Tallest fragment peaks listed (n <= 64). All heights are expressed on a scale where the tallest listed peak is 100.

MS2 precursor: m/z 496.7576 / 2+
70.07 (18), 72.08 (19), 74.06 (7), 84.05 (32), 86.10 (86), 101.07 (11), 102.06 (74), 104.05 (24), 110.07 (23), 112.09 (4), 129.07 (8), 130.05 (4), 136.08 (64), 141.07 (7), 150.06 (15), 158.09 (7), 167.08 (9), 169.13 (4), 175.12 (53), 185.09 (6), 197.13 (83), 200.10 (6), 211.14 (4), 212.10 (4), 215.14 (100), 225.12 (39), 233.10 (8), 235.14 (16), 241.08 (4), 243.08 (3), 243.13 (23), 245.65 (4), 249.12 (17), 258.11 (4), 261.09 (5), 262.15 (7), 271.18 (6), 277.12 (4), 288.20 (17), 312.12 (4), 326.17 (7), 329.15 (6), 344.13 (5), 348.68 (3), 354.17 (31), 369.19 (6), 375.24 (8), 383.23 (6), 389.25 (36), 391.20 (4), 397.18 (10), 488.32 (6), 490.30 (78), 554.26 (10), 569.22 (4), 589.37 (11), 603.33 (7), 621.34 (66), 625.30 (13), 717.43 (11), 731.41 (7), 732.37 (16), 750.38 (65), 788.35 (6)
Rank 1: ELEMTTIR [99%]
Chemical formula: C41H73N11O15S
Monoisotopic mass: 991.5008 Da
Precursor error: -0.2 ppm
Intensity explained: 63%
Bonds covered: 6 of 7
Species: Paracoccus denitrificans
Observed mass: 991.501 Da
Marked peaks: y1 = 175.12 | y2 = 288.20 | y3 = 389.25 | y4 = 490.30 | y4++ = 245.65 | y5 = 621.34 | y6 = 750.38 | b2 = 243.13 | y1-NH3 = 158.09 | y2-NH3 = 271.18 | y5-H2O = 603.33 | y6-H2O = 732.37 | b2-H2O = 225.12 | b3-H2O = 354.17 | a1 = 102.06 | a2 = 215.14 | int. MT = 233.10 | int. EM-H2O = 243.08 | int. EM = 261.09 | T immonium = 74.06 | E-H2O immonium = 84.05 | L/I immonium = 86.10 | M immonium = 104.05 | R-NH3 immonium = 112.09

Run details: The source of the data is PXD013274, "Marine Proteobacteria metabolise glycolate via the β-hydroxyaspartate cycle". Sample from Paracoccus denitrificans PD1222. Sample conditions: strain: PD1222; material: cells; time: mid-exponential phase; extract: SDS lysate, tryptic peptides (SP3). Digestion protease: trypsin. Instrument | Q Exactive.